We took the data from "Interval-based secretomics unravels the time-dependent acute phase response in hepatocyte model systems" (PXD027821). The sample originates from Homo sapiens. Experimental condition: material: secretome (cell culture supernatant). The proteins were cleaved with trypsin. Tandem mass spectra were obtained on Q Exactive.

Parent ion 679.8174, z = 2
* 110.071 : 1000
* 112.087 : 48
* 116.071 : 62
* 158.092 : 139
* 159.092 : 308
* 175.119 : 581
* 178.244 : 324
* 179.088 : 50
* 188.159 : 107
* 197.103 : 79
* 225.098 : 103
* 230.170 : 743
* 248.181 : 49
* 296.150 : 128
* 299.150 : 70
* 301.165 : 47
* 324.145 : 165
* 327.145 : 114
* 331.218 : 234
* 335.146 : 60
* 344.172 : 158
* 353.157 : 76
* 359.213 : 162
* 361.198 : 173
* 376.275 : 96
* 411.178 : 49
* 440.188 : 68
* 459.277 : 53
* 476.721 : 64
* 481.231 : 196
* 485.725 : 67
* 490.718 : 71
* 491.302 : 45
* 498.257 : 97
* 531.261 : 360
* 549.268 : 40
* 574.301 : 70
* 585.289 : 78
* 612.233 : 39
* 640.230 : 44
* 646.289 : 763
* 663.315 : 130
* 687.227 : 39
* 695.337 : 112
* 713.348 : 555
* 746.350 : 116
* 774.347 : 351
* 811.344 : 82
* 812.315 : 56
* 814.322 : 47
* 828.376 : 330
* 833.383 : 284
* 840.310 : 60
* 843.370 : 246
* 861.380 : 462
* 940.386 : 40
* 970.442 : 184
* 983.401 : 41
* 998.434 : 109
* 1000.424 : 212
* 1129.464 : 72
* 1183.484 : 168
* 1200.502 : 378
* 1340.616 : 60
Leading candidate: (+229.16)-EGDDQSHWR
Posterior probability: 99%
Other possibilities: -
PTMs: a TMT 6/10/11-plex tag on the N-terminus
Monoisotopic mass: 1357.6214 Da
Marked peaks:
110.071,H immonium
646.289,b4
230.170,whole tag
175.119,y1
713.348,y5
861.380,b6
531.261,b3
774.347,b5
828.376,y6
159.092,W immonium
833.383,a6
843.370,b6-H2O
331.218,a1
1000.424,y8
481.231,y3-NH3
970.442,a7
361.198,y2
324.145,int HW
359.213,b1
344.172,y2-NH3
158.092,y1-NH3
296.150,int HW-CO
746.350,a5
695.337,y5-H2O
998.434,b7
225.098,int SH
498.257,y3
811.344,y6-NH3
197.103,int SH-CO
585.289,y4
353.157,int QSH
490.718,b7-H2O++
335.146,int QSH-H2O
411.178,int SHW
112.087,R-NH3 immonium
983.401,y8-NH3